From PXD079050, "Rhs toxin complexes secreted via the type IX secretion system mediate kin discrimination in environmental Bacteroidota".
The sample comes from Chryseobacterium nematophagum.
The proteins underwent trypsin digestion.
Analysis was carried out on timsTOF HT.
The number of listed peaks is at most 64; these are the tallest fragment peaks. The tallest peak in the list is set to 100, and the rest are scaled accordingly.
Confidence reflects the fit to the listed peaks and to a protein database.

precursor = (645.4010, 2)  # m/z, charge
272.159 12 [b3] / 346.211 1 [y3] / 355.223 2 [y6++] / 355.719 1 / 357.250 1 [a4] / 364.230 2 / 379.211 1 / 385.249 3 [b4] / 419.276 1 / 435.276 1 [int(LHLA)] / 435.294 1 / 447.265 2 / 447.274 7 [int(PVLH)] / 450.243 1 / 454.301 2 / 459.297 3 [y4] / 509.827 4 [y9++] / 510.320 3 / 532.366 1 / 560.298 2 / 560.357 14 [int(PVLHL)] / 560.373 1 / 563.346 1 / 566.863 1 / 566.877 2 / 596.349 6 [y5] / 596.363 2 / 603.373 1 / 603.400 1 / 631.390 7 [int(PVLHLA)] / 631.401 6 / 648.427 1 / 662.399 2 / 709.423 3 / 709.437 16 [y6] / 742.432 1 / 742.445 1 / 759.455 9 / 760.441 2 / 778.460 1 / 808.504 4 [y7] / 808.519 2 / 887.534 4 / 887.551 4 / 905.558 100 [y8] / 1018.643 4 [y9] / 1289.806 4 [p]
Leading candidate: SALLPVLHLAQK
Chance of being right: 99%
Share of listed intensity explained: 75%
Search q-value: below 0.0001
Order not shown by the fragments: S1-L3, A10-K12